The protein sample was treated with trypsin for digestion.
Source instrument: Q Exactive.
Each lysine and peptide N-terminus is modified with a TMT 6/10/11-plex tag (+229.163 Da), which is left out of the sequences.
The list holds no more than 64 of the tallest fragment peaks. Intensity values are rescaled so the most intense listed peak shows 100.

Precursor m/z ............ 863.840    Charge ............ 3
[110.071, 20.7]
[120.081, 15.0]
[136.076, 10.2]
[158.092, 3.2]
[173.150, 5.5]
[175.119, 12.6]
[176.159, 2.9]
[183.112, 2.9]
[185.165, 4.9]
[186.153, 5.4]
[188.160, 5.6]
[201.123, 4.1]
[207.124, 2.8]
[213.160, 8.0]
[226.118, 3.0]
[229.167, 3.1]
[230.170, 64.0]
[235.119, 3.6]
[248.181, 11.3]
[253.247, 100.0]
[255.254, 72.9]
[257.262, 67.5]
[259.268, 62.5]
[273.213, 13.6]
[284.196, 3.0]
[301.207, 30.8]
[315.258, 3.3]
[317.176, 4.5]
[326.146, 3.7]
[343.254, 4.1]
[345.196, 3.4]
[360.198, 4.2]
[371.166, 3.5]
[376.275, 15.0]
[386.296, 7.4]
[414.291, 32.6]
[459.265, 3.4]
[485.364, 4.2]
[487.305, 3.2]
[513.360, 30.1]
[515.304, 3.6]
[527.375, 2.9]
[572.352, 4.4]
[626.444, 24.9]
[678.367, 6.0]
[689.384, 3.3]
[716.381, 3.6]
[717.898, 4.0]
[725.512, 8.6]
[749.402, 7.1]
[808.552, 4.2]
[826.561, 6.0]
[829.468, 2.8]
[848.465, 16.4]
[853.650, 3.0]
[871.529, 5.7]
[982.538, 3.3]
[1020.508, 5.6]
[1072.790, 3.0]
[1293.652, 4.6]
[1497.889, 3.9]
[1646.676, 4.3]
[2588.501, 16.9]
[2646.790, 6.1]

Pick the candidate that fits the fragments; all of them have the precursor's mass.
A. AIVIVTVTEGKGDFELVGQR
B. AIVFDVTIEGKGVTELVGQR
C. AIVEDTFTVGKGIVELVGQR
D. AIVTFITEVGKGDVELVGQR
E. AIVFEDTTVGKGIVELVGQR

The answer is A.

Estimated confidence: 99%
Fragment assignments: 175.119 y1 | 360.198 y3 | 459.265 y4 | 572.352 y5 | 848.465 y7 | 1020.508 y9 | 689.384 y10++ | 717.898 y11++ | 982.538 y16++ | 301.207 b1 | 414.291 b2 | 513.360 b3 | 626.444 b4 | 725.512 b5 | 826.561 b6 | 871.529 b13++ | 158.092 y1-NH3 | 808.552 b6-H2O | 273.213 a1 | 386.296 a2 | 485.364 a3 | 120.081 F immonium | 230.170 cleaved tag